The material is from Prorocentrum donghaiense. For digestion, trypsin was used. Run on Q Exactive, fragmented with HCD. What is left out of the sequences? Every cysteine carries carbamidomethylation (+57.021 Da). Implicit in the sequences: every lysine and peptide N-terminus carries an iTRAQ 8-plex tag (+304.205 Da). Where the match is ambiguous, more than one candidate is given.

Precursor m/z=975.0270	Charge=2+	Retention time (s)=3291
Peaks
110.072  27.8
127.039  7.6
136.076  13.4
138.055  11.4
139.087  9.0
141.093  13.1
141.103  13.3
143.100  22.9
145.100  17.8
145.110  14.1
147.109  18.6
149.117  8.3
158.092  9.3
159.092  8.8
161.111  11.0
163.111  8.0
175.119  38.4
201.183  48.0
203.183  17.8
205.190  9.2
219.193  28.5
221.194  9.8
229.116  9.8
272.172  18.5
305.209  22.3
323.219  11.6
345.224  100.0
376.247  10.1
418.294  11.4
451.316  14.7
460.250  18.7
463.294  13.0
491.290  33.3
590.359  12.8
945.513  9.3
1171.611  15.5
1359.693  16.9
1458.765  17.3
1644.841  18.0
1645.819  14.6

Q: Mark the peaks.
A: 175.119 (y1 +R), 345.224 (y3 +GL), 460.250 (y4 +N(+0.98)), 945.513 (y9), 1171.611 (y11 +PE), 1359.693 (y13 +TS), 1458.765 (y14 +V), 491.290 (b1 +W), 590.359 (b2 +V), 158.092 (y1-NH3), 463.294 (a1), 159.092 (Imm-W)

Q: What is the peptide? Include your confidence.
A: WVTSPEAPAVFN(+0.98)GLR
Match probability: 0.99

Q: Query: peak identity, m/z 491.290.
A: The ion b1 gives the peak at m/z 491.290; it corresponds to the first residue (W), charge 1+.

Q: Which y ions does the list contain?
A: y1, y3, y4, y9, y11, y13 and y14.

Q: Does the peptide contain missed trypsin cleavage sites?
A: No site was missed.

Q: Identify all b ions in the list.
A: b1 and b2.